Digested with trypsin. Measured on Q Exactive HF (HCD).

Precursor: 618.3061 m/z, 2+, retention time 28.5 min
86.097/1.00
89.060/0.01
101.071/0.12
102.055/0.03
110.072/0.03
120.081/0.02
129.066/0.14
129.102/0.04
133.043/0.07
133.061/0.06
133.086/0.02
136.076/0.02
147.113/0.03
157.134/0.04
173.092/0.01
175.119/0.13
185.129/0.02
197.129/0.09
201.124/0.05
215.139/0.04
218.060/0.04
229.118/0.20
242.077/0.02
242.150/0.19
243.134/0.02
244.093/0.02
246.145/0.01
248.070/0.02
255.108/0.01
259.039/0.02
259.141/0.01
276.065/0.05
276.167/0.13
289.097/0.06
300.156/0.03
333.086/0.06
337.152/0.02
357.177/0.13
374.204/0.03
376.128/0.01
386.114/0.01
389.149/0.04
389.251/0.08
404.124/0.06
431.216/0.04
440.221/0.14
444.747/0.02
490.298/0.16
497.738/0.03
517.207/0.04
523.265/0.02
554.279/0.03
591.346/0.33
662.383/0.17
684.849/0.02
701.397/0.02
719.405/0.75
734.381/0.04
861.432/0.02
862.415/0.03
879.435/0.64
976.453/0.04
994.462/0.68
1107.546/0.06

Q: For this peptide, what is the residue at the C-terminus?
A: Arginine, i.e. R.

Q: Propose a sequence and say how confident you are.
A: GALDC(cam)GATTITR
Estimated confidence: 99%

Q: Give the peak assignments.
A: 175.119: y1, 276.167: y2, 389.251: y3, 490.298: y4, 591.346: y5, 662.383: y6, 719.405: y7, 879.435: y8, 440.221: y8(2+), 994.462: y9, 497.738: y9(2+), 1107.546: y10, 554.279: y10(2+), 129.066: b2, 242.150: b3, 357.177: b4, 517.207: b5, 259.141: y2-NH3, 701.397: y7-H2O, 861.432: y8-H2O, 862.415: y8-NH3, 431.216: y8-H2O(2+), 976.453: y9-H2O, 101.071: a2, 157.134: int. AL-CO, 173.092: int. AT, 185.129: int. AL, 197.129: int. TI-H2O, 201.124: int. LD-CO, 215.139: int. TI, 218.060: int. C(cam)G, 229.118: int. LD, 248.070: int. DC(cam)-CO, 276.065: int. DC(cam), 289.097: int. C(cam)GA, 300.156: int. ALD, 333.086: int. DC(cam)G, 389.149: int. LDC(cam), 404.124: int. DC(cam)GA, 86.097: imm L/I, 133.043: imm C(cam)